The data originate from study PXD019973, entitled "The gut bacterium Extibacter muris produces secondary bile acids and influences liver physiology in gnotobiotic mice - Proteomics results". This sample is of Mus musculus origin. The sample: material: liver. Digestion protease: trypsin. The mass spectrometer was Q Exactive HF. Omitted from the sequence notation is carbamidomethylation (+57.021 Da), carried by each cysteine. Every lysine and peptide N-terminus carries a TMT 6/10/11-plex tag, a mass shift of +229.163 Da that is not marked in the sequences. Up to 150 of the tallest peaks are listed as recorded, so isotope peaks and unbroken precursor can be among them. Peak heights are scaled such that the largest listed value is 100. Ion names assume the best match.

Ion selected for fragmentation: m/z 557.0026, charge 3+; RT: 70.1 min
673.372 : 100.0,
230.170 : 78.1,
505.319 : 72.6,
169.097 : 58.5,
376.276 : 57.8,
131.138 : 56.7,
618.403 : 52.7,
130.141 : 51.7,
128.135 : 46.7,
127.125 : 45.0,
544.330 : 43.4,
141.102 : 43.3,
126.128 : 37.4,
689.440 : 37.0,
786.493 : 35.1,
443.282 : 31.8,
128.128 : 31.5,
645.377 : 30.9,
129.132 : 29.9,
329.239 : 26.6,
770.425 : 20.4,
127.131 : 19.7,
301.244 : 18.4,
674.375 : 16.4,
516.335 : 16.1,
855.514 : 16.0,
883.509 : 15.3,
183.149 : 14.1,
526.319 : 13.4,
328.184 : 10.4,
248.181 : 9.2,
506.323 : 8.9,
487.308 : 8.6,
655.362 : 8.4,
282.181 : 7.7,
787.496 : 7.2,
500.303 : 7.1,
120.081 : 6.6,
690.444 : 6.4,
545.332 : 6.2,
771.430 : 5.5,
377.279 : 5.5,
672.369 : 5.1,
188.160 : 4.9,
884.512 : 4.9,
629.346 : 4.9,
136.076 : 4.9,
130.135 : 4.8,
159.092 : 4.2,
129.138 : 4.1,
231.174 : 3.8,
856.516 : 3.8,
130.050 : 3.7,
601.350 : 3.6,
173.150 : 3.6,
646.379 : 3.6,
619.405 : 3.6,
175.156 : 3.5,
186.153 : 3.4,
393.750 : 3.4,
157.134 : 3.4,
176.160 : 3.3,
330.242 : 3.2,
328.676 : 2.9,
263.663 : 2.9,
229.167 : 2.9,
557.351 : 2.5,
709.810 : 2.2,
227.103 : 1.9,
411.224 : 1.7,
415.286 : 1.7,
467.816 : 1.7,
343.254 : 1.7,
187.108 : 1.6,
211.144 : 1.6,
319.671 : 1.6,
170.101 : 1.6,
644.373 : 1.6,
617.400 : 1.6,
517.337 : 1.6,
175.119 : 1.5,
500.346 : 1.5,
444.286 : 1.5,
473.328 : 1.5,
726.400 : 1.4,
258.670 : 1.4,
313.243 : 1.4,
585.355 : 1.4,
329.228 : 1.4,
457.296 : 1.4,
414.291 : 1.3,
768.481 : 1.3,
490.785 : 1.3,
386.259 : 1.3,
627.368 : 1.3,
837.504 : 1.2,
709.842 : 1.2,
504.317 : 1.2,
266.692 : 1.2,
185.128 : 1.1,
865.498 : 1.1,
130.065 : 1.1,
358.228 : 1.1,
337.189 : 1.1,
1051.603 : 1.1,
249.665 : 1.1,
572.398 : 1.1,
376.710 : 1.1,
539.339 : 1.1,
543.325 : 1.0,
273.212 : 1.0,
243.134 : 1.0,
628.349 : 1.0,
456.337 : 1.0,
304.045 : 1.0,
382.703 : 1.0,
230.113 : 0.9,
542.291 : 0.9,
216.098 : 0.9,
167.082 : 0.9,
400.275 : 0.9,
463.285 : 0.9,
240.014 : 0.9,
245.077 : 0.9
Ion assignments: 376.276 is y1 +K, 505.319 is y2 +E, 618.403 is y3 +I, 689.440 is y4 +A, 786.493 is y5 +P, 393.750 is y5++, 329.239 is b1 +V, 443.282 is b2 +N, 544.330 is b3 +T, 673.372 is b4 +E, 770.425 is b5 +P, 883.509 is b6 +L, 1051.603 is b8 +PA, 487.308 is y2-H2O, 768.481 is y5-H2O, 526.319 is b3-H2O, 655.362 is b4-H2O, 865.498 is b6-H2O, 301.244 is a1, 415.286 is a2, 516.335 is a3, 645.377 is a4, 855.514 is a6, 141.102 is int PA-CO, 157.134 is int AI-CO, 169.097 is int PA, 183.149 is int PL-CO, 185.128 is int AI, 211.144 is int PL, 216.098 is int NT, 227.103 is int EP, 243.134 is int IE, 282.181 is int LPA, 411.224 is int PAIE, 230.170 is whole tag, 126.128 is reporter, 127.125 is reporter, 127.131 is reporter, 128.128 is reporter, 128.135 is reporter, 129.132 is reporter, 129.138 is reporter, 130.135 is reporter, 130.141 is reporter, 131.138 is reporter, 170.101 is int PA iso1, 231.174 is whole tag iso1, 330.242 is b1 iso1, 377.279 is y1 iso1, 444.286 is b2 iso1, 506.323 is y2 iso1, 517.337 is a3 iso1, 545.332 is b3 iso1, 619.405 is y3 iso1, 646.379 is a4 iso1, 674.375 is b4 iso1, 690.444 is y4 iso1, 771.430 is b5 iso1, 787.496 is y5 iso1, 856.516 is a6 iso1, 884.512 is b6 iso1
Sequences that fit:
* VNTEPLPAIEK: high, 99%
Elemental formula: C70[13C]8H131N15[15N]2O22; Calculated mass: 1667.9864 Da; Error: -0.2 ppm; Share of listed intensity explained: 90%; Precursor neutral mass: 1667.986 Da; Order not fixed by the main ion series: none